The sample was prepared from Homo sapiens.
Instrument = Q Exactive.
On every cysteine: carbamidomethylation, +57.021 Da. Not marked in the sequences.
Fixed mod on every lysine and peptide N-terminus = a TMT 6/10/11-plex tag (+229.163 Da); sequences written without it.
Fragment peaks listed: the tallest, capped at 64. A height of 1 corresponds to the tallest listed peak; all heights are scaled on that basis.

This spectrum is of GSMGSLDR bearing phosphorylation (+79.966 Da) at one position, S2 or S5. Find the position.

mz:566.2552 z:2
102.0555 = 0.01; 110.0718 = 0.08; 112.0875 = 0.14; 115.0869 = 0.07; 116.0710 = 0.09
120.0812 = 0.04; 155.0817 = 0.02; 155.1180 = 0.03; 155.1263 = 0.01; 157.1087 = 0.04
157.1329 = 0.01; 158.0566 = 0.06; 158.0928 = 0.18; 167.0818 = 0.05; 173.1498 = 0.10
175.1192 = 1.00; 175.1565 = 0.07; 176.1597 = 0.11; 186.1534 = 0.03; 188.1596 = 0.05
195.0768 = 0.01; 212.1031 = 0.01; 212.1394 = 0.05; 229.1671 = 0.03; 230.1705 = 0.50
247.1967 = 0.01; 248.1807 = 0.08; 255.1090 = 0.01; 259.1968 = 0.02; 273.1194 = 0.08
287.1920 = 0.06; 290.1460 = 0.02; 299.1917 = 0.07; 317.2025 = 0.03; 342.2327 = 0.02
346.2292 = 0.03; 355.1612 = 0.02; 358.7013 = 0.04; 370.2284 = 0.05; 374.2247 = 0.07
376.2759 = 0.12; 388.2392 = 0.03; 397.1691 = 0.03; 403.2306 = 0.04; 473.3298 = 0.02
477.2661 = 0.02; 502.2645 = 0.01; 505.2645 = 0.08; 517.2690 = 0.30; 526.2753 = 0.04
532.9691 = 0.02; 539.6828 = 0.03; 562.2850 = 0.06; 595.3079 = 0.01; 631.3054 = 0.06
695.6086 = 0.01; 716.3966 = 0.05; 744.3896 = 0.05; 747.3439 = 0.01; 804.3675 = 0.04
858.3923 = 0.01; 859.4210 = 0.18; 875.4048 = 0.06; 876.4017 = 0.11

A modification at S5 accounts for b2 at 374.2247, b3 at 505.2645 and b4 at 562.2850, whereas one at S2 does not. Modified at S5: GSMGS(+79.97)LDR.

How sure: confident
Peak annotations:
y1 175.12
cleaved tag 230.17
prec-H3PO4^2 517.27
b7-H3PO4 859.42
y1-NH3 158.09
R-NH3 immonium 112.09
y2-NH3 273.12
b3 505.26
b2 374.22
b1 287.19
b5-H3PO4 631.31
b4 562.29
b6-H3PO4 744.39
y1-H2O 157.11
y3 403.23
a2 346.23
a3 477.27
a1 259.20
y2 290.15
y7-H3PO4 747.34